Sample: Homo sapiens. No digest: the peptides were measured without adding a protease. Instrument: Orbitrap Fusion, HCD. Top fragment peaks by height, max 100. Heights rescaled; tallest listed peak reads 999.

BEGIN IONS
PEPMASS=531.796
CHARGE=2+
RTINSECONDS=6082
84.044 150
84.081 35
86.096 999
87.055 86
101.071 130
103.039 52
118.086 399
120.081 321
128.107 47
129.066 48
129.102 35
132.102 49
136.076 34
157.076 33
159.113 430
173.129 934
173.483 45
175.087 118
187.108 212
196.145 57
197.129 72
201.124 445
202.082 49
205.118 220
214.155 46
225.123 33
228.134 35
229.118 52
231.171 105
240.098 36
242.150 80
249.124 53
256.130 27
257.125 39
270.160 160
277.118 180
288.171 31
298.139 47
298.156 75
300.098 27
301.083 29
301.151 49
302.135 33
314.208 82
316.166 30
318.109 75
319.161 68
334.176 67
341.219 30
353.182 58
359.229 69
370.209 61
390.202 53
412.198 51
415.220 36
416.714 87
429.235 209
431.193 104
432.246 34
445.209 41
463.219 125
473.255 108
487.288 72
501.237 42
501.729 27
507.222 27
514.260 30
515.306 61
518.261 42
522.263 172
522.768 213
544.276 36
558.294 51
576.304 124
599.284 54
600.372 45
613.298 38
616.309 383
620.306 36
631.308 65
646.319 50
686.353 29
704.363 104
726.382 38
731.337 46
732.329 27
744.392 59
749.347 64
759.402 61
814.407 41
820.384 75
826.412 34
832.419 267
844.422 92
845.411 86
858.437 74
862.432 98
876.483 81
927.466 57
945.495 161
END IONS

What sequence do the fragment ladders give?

Charge 2+ and m/z 531.796 put the neutral mass of the precursor at 1061.577 Da.

y ions: C-terminus first, starting mass water plus a proton (19.018):
y1 118.086: +99.068 = V
y2 231.171: +113.085 = L/I
y3 359.229: +128.058 = Q
y4 487.288: +128.059 = Q
y5 600.372: +113.084 = L/I
y7 876.483: +276.111 = possibly E + F
Final y -> MH+: 186.10 = possibly S + V

For the b series, read from the N-terminus and start from a proton (1.007):
b2 187.108: +186.101 = possibly S + V
b3 334.176: +147.068 = F
b4 463.219: +129.043 = E
b5 576.304: +113.085 = L/I
b6 704.363: +128.059 = Q
b7 832.419: +128.056 = Q
From the last b ion up to MH+ less water: 212.16 = possibly L/I + V

Reading, N- to C-terminus: (186.101 Da)FELQQLV (unresolved stretches are given as masses). L stands for leucine or isoleucine, which have the same mass.

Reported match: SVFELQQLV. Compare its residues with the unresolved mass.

The gap of 186.101 is SV, calculated 186.100.
Peptide mass: 1061.576 Da (calculated).

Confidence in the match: 99%
Peak identities:
- y1, 118.086
- y2, 231.171
- y3, 359.229
- y4, 487.288
- y5, 600.372
- y7, 876.483
- b2, 187.108
- b3, 334.176
- b4, 463.219
- b5, 576.304
- b6, 704.363
- b7, 832.419
- y3-H2O, 341.219
- b3-H2O, 316.166
- b4-H2O, 445.209
- b5-H2O, 558.294
- b6-H2O, 686.353
- b7-H2O, 814.407
- a2, 159.113
- int LQQ, 370.209
- int FEL, 390.202
- int FELQ, 518.261
- imm. E-H2O, 84.044
- imm. L/I, 86.096
- imm. Q, 101.071
- imm. F, 120.081